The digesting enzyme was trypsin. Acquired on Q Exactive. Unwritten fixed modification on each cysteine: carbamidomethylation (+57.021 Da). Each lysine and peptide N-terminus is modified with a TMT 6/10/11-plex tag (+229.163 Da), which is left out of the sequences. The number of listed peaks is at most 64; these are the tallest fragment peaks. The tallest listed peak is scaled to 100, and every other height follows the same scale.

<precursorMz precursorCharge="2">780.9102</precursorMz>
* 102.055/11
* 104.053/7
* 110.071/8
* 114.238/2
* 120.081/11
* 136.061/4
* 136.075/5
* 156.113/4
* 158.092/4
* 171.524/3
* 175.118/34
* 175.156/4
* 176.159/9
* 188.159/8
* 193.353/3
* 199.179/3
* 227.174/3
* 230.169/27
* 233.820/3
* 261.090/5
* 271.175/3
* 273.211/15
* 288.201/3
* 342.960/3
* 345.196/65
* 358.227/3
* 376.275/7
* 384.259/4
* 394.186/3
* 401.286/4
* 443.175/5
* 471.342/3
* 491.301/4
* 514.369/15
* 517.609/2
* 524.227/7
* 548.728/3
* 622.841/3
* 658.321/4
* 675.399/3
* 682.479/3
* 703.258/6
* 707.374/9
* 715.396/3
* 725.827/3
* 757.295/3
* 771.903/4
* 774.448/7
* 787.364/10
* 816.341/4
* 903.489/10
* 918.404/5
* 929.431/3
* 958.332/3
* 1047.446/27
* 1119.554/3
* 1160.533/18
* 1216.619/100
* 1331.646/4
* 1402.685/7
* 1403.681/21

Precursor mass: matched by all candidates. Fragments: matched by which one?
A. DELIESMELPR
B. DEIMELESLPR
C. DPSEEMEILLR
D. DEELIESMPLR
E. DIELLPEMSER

The answer is C. Series b and y, matched ions: 3 for A, 3 for B, 13 for C, 4 for D and 3 for E.

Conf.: 0.99
Peak identities: 1216.619 (y10+), 345.196 (b1+), 175.118 (y1+), 230.169 (tag ion), 1047.446 (b7+), 1160.533 (b8+), 514.369 (y4+), 102.055 (E immonium), 787.364 (b5+), 903.489 (y7+), 774.448 (y6+), 104.053 (M immonium), 703.258 (int PSEEME), 443.175 (int PSEE), 918.404 (b6+), 261.090 (int EM), 401.286 (y3+), 658.321 (b4+), 384.259 (y3-NH3+), 158.092 (y1-NH3+), 771.903 (precursor-H2O++), 271.175 (y2-NH3+), 227.174 (int IL), 288.201 (y2+), 199.179 (int IL-CO)